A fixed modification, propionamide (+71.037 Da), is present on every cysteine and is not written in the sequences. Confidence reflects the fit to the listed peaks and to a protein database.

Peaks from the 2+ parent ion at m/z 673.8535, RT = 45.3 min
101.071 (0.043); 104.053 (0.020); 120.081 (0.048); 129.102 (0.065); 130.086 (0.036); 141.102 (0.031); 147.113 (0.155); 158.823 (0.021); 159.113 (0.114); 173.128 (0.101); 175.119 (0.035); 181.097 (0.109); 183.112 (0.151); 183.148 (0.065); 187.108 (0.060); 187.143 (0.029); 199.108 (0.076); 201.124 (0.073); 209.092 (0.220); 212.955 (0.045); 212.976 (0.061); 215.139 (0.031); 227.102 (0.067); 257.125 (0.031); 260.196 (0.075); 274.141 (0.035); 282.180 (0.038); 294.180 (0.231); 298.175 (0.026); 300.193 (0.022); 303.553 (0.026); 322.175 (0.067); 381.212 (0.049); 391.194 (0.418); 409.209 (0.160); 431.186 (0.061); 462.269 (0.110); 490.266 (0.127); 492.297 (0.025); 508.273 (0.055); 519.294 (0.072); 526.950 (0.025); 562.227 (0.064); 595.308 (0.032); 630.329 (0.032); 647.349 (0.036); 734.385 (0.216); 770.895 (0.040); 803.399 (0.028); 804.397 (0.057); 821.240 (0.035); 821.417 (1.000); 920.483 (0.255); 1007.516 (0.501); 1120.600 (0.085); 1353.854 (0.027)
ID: EPISVSSQQMLK
Certainty: very high, 99%
Modifications: none | Molecular formula: C57H99N15O20S | Theoretical neutral mass: 1345.6912 Da | Matched intensity: 71% | Backbone bonds with an ion: 9 of 11 | Organism: Bos taurus | Precursor neutral mass: 1345.692 Da | Order taken from the database: E1-P2, Q9-M10
Identified fragments: {"y7": 821.417, "y9": 1007.516, "y8": 920.483, "b2-H2O": 209.092, "y6": 734.385, "b4-H2O": 409.209, "y1": 147.113, "int(IS-H2O)": 183.112, "int(SV-CO)": 159.113, "int(IS-CO)": 173.128, "y10": 1120.600, "a2": 199.108, "y2": 260.196, "int(IS)": 201.124, "y4": 519.294, "b2": 227.102, "b3-H2O": 322.175, "y1-H2O": 129.102, "int(SSQQ)": 431.186, "int(SV)": 187.108, "y7-NH3": 804.397, "b5-H2O": 508.273, "Imm-Q": 101.071, "int(ISV-H2O)": 282.180, "y1-NH3": 130.086, "y5": 647.349, "int(SVS)": 274.141, "b6-H2O": 595.308, "y5-NH3": 630.329, "int(QQ)": 257.125, "y7-H2O": 803.399, "int(PIS)": 298.175, "int(ISV)": 300.193, "Imm-M": 104.053}

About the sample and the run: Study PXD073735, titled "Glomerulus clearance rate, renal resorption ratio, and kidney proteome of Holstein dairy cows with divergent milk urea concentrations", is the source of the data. Derived from Bos taurus. Recorded for this sample: strain: German Holstein; material: kidney cortex and medulla; medium: total mixed ration, 15% crude protein. Proteolytic enzyme: trypsin. Acquired on Q Exactive HF.